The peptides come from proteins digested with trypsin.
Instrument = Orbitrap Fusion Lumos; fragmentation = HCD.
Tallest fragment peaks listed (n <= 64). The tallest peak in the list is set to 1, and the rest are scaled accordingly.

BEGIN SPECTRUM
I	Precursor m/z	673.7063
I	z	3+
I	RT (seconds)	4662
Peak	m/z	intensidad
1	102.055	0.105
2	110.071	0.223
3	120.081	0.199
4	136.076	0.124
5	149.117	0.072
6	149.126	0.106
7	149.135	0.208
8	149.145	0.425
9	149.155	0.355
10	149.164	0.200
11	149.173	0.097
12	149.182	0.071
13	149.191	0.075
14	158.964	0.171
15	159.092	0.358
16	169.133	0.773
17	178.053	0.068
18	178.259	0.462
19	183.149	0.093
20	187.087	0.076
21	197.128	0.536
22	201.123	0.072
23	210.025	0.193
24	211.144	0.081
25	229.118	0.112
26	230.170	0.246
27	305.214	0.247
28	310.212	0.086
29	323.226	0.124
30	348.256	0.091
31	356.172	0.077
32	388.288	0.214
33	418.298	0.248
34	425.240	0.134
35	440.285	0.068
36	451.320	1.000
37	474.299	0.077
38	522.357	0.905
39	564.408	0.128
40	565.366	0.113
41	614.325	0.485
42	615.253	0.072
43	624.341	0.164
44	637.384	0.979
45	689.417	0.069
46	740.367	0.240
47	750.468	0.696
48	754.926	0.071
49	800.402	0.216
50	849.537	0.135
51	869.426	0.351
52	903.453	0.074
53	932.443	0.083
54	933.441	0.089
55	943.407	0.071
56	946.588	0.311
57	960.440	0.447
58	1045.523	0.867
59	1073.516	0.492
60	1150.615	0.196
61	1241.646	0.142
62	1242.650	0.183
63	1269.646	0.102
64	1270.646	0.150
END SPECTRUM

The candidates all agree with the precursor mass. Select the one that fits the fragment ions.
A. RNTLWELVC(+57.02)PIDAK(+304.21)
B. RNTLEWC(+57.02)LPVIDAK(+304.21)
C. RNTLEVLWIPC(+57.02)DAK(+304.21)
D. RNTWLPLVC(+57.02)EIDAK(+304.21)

B fits best.

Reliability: 0.99
Assigned peaks: y1 +K(+304.21) at 451.320, y2 +A at 522.357, y3 +D at 637.384, y4 +I at 750.468, y5 +V at 849.537, y6 +P at 946.588, b5 at 614.325, b6 +W at 800.402, b7 +C(+57.02) at 960.440, b8 +L at 1073.516, b10 +PV at 1269.646, b7-NH3 at 943.407, b12-H2O++ at 740.367, a7 at 932.443, a8 at 1045.523, a10 at 1241.646, int. PV-CO at 169.133, int. LP-CO at 183.149, int. PV at 197.128, int. ID-CO at 201.123, int. LP at 211.144, int. ID at 229.118, int. LPV at 310.212, int. PVID at 425.240, Imm-E at 102.055, Imm-W at 159.092, cleaved tag at 305.214, a7 isotope at 933.441, a10 isotope at 1242.650, b10 isotope at 1270.646